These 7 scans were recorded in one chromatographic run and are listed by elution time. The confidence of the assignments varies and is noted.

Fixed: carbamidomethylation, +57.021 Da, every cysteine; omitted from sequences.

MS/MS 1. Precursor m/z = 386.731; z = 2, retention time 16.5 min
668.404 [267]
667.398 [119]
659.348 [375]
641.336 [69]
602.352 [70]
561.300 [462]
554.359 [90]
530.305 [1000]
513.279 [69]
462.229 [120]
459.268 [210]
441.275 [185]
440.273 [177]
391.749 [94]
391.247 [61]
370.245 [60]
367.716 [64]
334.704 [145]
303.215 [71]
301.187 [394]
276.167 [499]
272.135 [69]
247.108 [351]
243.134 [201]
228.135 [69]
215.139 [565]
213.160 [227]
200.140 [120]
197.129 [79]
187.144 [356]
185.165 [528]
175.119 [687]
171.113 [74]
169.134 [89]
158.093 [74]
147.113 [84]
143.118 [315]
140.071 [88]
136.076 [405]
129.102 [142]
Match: GITTVPGK, 85%
Measured neutral mass: 771.447 Da
Fragment matches:
- 147.113: y1
- 301.187: y3
- 602.352: y6
- 171.113: b2
- 129.102: y1-18
- 143.118: a2

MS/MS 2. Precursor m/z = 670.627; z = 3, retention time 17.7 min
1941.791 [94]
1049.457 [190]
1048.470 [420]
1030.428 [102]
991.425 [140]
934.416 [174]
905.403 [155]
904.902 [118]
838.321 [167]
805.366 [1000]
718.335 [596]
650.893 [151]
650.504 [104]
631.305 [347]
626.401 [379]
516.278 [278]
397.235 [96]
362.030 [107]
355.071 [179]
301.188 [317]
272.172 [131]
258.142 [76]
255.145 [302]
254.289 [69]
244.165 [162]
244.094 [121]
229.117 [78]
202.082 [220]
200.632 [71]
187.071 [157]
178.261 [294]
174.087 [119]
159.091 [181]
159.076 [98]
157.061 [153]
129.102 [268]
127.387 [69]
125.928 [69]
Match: NSWKSETEGGESSDSQGPK, 99%
Measured neutral mass: 2008.859 Da
Fragment matches:
- 244.165: y2
- 301.188: y3
- 516.278: y5
- 631.305: y6
- 718.335: y7
- 805.366: y8
- 934.416: y9
- 991.425: y10
- 904.902: y17^2
- 202.082: b2
- 129.102: y1-18
- 174.087: a2
- 159.076: int. EG-28
- 187.071: int. EG
- 244.094: int. EGG
- 159.091: immonium W
- 905.403: y17^2 13C

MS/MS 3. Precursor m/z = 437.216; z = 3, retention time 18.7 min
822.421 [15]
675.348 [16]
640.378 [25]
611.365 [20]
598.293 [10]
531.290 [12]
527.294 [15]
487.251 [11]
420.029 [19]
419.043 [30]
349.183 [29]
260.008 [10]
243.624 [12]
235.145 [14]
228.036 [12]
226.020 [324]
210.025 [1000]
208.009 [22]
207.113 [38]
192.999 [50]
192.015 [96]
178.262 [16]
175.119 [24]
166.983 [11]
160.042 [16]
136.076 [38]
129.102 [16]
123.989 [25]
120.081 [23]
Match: KAASEYENEIR, 90%
Measured neutral mass: 1308.626 Da
Fragment matches:
- 175.119: y1
- 531.290: y4
- 487.251: b5
- 136.076: immonium Y

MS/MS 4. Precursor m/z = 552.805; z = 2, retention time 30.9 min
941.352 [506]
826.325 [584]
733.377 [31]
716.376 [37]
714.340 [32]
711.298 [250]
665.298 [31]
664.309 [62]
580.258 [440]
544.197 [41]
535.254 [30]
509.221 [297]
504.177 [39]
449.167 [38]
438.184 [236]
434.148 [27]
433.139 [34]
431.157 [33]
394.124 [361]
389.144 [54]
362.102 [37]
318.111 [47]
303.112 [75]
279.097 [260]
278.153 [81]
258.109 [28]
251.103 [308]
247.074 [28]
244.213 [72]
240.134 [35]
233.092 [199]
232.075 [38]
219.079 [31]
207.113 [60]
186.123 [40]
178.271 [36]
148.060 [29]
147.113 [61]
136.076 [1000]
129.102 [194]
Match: KGVAISWDTK, 50%; KIREESNTK, 5%
More than one peptide fits the precursor and some of the fragments.
Measured neutral mass: 1103.595 Da
Fragment matches under the best match:
- 147.113: y1
- 186.123: b2
- 129.102: y1-18
Probable second peptide in the scan: YDDMAACMK [z=2] - y2 278.153, b2 279.097, b3 394.124, y3 438.184, y4 509.221, y5 580.258, y6 711.298, y7 826.325, y8 941.352

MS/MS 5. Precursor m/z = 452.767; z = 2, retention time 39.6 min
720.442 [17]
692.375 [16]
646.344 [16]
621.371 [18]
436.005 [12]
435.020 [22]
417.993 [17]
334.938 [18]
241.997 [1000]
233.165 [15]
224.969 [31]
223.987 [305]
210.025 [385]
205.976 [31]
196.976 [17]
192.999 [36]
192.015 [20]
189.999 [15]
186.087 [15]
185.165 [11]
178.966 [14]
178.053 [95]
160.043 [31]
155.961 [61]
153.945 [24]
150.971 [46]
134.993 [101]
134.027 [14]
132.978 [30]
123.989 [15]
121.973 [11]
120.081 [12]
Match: LVTAMLTR, 60%
Measured neutral mass: 903.519 Da
Fragment matches:
- 692.375: y6
- 185.165: a2

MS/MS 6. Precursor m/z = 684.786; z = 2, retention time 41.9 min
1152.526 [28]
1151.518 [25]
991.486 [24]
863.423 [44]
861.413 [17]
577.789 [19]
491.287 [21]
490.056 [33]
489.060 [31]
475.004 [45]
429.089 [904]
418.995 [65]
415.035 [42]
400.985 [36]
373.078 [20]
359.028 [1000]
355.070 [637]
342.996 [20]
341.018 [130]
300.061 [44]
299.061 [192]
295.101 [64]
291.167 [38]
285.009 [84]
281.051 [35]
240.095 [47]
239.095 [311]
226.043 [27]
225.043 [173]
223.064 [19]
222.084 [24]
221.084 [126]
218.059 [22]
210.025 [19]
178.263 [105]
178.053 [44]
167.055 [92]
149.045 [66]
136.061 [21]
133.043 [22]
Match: GCCQDAWSLSGK, 90%
Measured neutral mass: 1367.557 Da
Fragment matches:
- 291.167: y3
- 491.287: y5
- 863.423: y8
- 991.486: y9
- 1151.518: y10
- 218.059: b2
- 133.043: immonium C(cam)
- 1152.526: y10 13C

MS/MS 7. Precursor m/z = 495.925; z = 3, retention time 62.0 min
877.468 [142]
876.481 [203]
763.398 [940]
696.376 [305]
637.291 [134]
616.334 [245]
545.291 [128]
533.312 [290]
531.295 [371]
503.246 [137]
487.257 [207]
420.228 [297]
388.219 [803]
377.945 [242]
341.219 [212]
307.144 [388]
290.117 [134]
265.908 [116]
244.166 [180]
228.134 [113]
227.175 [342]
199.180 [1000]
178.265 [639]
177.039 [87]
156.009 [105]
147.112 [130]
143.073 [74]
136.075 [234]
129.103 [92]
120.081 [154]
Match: KTGMLMQYLLCK, 99%
Measured neutral mass: 1484.753 Da
Fragment matches:
- 147.112: y1
- 307.144: y2
- 420.228: y3
- 533.312: y4
- 696.376: y5
- 531.295: b5
- 129.103: y1-18
- 290.117: y2-17
- 136.075: immonium Y

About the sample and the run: Sample origin: Mus musculus. Sample conditions: material: testis; time: adult; extract: 80S ribosome (monosome) proteins. The proteins were cleaved with trypsin. The spectra come from Orbitrap Fusion Lumos, and fragmentation was by HCD.